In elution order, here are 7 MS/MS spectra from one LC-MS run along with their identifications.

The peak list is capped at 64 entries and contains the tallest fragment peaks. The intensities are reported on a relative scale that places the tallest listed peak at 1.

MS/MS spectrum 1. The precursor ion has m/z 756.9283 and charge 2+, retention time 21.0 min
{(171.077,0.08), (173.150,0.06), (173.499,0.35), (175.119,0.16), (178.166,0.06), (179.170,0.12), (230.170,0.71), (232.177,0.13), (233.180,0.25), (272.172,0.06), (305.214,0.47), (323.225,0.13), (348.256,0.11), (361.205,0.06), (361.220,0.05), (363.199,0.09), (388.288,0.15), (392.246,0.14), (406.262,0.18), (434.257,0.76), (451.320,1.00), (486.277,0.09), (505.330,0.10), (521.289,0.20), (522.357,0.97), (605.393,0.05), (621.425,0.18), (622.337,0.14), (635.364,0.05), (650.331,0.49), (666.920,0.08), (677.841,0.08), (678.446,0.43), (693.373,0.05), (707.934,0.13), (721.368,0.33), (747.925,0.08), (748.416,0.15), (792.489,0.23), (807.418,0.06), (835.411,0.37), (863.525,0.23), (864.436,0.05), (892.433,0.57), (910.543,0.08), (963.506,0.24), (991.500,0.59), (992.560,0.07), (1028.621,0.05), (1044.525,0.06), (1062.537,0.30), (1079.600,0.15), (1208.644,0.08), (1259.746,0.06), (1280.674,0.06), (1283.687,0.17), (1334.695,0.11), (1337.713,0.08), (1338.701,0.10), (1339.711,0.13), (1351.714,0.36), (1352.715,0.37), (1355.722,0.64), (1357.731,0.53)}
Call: (+304.21)-ESEANGVAK(+304.21)
Confidence: 99%
Precursor error: -1.3 ppm
Order not shown by the fragments: none
Fragment annotation: 305.214 whole tag | 406.262 a1 | 434.257 b1 | 451.320 y1 | 505.330 y2-NH3 | 521.289 b2 | 522.357 y2 | 621.425 y3 | 622.337 a3 | 650.331 b3 | 678.446 y4 | 693.373 a4 | 721.368 b4 | 747.925 prec-H2O²⁺ | 748.416 prec-NH3²⁺ | 792.489 y5 | 807.418 a5 | 835.411 b5 | 863.525 y6 | 864.436 a6 | 892.433 b6 | 963.506 a7 | 991.500 b7 | 992.560 y7 | 1044.525 b8-H2O | 1062.537 b8 | 1079.600 y8

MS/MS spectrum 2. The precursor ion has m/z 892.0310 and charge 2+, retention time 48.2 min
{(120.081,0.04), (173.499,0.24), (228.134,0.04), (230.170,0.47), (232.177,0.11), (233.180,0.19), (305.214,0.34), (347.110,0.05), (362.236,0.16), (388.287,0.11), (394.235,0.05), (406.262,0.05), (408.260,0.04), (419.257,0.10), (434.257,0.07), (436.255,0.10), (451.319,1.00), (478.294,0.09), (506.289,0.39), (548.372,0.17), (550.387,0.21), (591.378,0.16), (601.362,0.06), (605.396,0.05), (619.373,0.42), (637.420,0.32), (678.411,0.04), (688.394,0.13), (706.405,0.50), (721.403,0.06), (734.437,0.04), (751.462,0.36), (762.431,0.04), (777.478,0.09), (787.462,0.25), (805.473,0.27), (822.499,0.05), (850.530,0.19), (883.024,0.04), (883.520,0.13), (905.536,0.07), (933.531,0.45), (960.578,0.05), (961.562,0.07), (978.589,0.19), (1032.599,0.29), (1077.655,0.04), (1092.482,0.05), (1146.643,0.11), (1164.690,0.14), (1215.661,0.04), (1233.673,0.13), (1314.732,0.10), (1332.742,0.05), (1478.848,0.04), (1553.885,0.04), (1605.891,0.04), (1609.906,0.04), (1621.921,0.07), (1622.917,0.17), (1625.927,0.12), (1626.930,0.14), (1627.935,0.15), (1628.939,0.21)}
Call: (+304.21)-GGSISVQVNSVK(+304.21)
Confidence: 99%
Precursor error: -1.2 ppm
Order not shown by the fragments: none
Fragment annotation: 228.134 int. VQ | 305.214 whole tag | 362.236 b1 | 419.257 b2 | 451.319 y1 | 478.294 a3 | 506.289 b3 | 550.387 y2 | 591.378 a4 | 601.362 b4-H2O | 619.373 b4 | 637.420 y3 | 678.411 a5 | 688.394 b5-H2O | 706.405 b5 | 734.437 y4-NH3 | 751.462 y4 | 777.478 a6 | 787.462 b6-H2O | 805.473 b6 | 850.530 y5 | 883.024 prec-H2O²⁺ | 883.520 prec-NH3²⁺ | 905.536 a7 | 933.531 b7 | 960.578 y6-H2O | 961.562 y6-NH3 | 978.589 y6 | 1032.599 b8 | 1077.655 y7 | 1146.643 b9 | 1164.690 y8 | 1215.661 b10-H2O | 1233.673 b10 | 1314.732 b11-H2O | 1332.742 b11

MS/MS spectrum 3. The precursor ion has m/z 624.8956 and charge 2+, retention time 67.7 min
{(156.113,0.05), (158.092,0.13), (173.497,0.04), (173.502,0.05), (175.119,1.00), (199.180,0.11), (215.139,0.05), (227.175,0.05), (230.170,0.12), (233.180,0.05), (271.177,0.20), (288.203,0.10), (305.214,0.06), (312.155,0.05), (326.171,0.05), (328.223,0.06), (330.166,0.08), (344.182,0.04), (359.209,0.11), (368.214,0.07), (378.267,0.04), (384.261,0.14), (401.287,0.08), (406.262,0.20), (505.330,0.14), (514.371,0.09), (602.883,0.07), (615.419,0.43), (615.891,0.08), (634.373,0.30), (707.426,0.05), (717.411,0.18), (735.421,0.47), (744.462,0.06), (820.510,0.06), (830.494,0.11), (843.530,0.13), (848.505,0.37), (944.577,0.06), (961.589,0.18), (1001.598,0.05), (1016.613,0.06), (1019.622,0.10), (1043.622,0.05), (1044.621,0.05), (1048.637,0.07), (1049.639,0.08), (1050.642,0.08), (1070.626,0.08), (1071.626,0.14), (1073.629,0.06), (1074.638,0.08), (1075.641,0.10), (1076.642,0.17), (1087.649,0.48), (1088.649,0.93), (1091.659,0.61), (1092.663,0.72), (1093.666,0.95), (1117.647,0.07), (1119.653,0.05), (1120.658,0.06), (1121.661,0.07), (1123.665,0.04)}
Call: (+304.21)-TVETLLLR
Confidence: 99%
Precursor error: -0.6 ppm
Order not shown by the fragments: none
Fragment annotation: 158.092 y1-NH3 | 175.119 y1 | 199.180 int. LL-CO | 215.139 int. TL | 227.175 int. LL | 271.177 y2-NH3 | 288.203 y2 | 305.214 whole tag | 312.155 int. VET-H2O | 326.171 int. ETL-H2O | 328.223 int. TLL | 330.166 int. VET | 344.182 int. ETL | 378.267 a1 | 384.261 y3-NH3 | 401.287 y3 | 406.262 b1 | 505.330 b2 | 514.371 y4 | 615.419 y5 | 615.891 prec-H2O²⁺ | 634.373 b3 | 707.426 a4 | 717.411 b4-H2O | 735.421 b4 | 744.462 y6 | 820.510 a5 | 830.494 b5-H2O | 843.530 y7 | 848.505 b5 | 961.589 b6

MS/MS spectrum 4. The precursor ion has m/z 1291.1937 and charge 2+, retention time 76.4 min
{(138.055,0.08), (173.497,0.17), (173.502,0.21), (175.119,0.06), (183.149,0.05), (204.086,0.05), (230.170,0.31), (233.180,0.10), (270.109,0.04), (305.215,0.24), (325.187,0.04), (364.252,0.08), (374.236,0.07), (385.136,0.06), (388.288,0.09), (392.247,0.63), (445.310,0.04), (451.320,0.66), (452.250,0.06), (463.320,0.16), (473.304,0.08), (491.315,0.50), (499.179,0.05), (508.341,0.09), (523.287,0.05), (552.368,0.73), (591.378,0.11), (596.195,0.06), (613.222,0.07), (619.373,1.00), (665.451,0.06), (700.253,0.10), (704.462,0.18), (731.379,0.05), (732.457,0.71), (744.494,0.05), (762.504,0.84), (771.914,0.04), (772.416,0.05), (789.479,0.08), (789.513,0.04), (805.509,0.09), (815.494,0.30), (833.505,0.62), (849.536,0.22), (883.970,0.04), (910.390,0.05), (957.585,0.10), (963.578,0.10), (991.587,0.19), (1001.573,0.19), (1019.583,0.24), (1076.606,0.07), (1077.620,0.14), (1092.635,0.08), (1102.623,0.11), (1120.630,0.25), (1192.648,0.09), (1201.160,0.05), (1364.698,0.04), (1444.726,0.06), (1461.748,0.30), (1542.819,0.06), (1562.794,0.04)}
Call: (+304.21)-SVQLTWTPGDDNNSPITK(+304.21)
Confidence: 99%
Precursor error: +1.8 ppm
Order not shown by the fragments: G9-D10
Fragment annotation: 270.109 int. PGD | 305.215 whole tag | 364.252 a1 | 385.136 int. PGDD | 392.247 b1 | 451.320 y1 | 463.320 a2 | 473.304 b2-H2O | 491.315 b2 | 499.179 int. PGDDN | 552.368 y2 | 591.378 a3 | 613.222 int. PGDDNN | 619.373 b3 | 665.451 y3 | 704.462 a4 | 731.379 y11²⁺ | 732.457 b4 | 744.494 y4-H2O | 762.504 y4 | 805.509 a5 | 815.494 b5-H2O | 833.505 b5 | 849.536 y5 | 963.578 y6 | 991.587 a6 | 1001.573 b6-H2O | 1019.583 b6 | 1077.620 y7 | 1092.635 a7 | 1102.623 b7-H2O | 1120.630 b7 | 1192.648 y8 | 1364.698 y10 | 1444.726 y11-NH3 | 1461.748 y11 | 1562.794 y12

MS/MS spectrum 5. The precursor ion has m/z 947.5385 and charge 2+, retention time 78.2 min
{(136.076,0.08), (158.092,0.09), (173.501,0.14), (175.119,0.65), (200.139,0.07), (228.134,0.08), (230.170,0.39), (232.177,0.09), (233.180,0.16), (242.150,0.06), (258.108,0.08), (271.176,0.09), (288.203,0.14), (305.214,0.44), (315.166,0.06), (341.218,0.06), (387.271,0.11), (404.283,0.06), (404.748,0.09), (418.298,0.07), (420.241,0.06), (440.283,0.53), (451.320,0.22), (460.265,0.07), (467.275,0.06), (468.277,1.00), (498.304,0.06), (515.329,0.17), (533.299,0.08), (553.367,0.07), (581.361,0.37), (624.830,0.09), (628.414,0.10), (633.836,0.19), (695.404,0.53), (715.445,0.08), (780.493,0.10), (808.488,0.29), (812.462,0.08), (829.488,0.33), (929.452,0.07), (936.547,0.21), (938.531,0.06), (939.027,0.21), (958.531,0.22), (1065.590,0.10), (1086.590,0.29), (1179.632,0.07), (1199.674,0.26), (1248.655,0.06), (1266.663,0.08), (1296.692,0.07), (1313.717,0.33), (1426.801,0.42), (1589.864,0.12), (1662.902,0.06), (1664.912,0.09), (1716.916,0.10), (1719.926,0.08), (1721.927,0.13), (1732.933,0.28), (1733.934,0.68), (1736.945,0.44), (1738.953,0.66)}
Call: (+304.21)-YLNLQENSIQVIR
Confidence: 99%
Precursor error: -1.1 ppm
Order not shown by the fragments: none
Fragment annotation: 136.076 imm(Y) | 158.092 y1-NH3 | 175.119 y1 | 200.139 int. LN-CO | 228.134 int. LN | 242.150 int. LQ | 258.108 int. QE | 271.176 y2-NH3 | 288.203 y2 | 305.214 whole tag | 315.166 int. NSI | 341.218 int. LNL | 387.271 y3 | 440.283 a1 | 468.277 b1 | 498.304 y4-NH3 | 515.329 y4 | 553.367 a2 | 581.361 b2 | 628.414 y5 | 695.404 b3 | 715.445 y6 | 780.493 a4 | 808.488 b4 | 812.462 y7-NH3 | 829.488 y7 | 936.547 b5 | 938.531 prec-H2O²⁺ | 939.027 prec-NH3²⁺ | 958.531 y8 | 1065.590 b6 | 1086.590 y9 | 1179.632 b7 | 1199.674 y10 | 1248.655 b8-H2O | 1266.663 b8 | 1296.692 y11-NH3 | 1313.717 y11 | 1426.801 y12

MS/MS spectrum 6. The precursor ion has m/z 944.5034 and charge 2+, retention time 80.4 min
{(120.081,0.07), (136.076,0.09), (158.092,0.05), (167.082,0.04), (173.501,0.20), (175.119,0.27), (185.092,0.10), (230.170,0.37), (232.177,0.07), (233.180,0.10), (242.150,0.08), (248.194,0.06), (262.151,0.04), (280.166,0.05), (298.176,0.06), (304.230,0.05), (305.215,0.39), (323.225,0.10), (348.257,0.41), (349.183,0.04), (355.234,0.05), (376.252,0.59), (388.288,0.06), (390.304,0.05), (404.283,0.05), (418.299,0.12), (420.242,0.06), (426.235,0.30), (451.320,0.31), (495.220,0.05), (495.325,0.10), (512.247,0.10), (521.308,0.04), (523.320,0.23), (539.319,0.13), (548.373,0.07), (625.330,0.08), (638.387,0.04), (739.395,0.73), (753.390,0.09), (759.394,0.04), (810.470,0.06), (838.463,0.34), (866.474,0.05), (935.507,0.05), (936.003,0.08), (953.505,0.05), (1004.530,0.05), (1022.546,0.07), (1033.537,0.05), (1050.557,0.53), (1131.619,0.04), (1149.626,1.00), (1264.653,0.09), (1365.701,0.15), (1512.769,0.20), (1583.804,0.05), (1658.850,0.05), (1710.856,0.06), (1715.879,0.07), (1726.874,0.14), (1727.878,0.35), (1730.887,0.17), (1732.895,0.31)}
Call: (+304.21)-AFTDVPSIQIYSSR
Confidence: 90%
Precursor error: -7.4 ppm
Order not shown by the fragments: none
Fragment annotation: 120.081 imm(F) | 136.076 imm(Y) | 158.092 y1-NH3 | 167.082 int. PS-H2O | 175.119 y1 | 185.092 int. PS | 242.150 int. IQ | 262.151 y2 | 280.166 int. PSI-H2O | 298.176 int. PSI | 305.215 whole tag | 348.257 a1 | 349.183 y3 | 355.234 int. IQI | 376.252 b1 | 426.235 int. PSIQ | 495.220 y4-NH3 | 495.325 a2 | 512.247 y4 | 523.320 b2 | 539.319 int. PSIQI | 625.330 y5 | 739.395 b4 | 753.390 y6 | 810.470 a5 | 838.463 b5 | 866.474 y7 | 936.003 prec-NH3²⁺ | 953.505 y8 | 1004.530 b7-H2O | 1022.546 b7 | 1033.537 y9-NH3 | 1050.557 y9 | 1131.619 y10-H2O | 1149.626 y10 | 1264.653 y11 | 1365.701 y12 | 1512.769 y13

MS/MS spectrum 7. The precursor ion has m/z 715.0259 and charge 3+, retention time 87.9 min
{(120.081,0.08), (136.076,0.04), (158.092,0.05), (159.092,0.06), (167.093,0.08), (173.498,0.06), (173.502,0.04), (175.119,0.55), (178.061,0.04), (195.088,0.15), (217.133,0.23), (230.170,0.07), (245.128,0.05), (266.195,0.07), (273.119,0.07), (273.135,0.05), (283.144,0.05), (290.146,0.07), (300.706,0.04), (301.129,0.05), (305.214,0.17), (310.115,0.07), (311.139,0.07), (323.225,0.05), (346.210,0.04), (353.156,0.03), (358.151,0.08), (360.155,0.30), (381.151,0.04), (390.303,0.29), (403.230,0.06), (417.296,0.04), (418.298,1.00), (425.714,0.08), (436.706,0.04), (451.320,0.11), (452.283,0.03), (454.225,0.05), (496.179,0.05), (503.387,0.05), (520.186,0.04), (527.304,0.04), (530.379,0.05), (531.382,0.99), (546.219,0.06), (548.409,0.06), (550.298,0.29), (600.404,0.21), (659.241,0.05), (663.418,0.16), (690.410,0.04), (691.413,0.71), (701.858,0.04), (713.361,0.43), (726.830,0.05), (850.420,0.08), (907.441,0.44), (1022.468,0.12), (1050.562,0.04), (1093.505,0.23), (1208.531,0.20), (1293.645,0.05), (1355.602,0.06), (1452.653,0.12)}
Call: (+304.21)-ILC(+57.02)PFDADGHYFIDR
Confidence: 99%
Precursor error: +1.4 ppm
Order not shown by the fragments: none
Fragment annotation: 120.081 imm(F) | 136.076 imm(Y) | 158.092 y1-NH3 | 167.093 int. GH-CO | 175.119 y1 | 195.088 int. GH | 217.133 int. PF-CO | 245.128 int. PF | 273.119 y2-NH3 | 273.135 int. HY-CO | 283.144 int. YF-CO | 290.146 y2 | 301.129 int. HY | 305.214 whole tag | 310.115 int. DGH | 311.139 int. YF | 358.151 int. GHY | 360.155 int. PFD | 381.151 int. ADGH | 390.303 a1 | 403.230 y3 | 418.298 b1 | 425.714 y6²⁺ | 454.225 y7²⁺ | 503.387 a2 | 520.186 int. C(+57.02)PFD | 531.382 b2 | 546.219 int. PFDAD | 550.298 y4 | 663.418 a3 | 691.413 b3 | 713.361 y5 | 726.830 y12²⁺ | 850.420 y6 | 907.441 y7 | 1022.468 y8 | 1050.562 b6 | 1093.505 y9 | 1208.531 y10 | 1293.645 b9 | 1355.602 y11 | 1452.653 y12

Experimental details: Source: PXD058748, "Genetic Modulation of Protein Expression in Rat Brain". This sample is of Rattus norvegicus origin. Recorded for this sample: material: whole brain. Protein digestion was performed with trypsin. Instrument used: Orbitrap Fusion. Fragmentation used: HCD.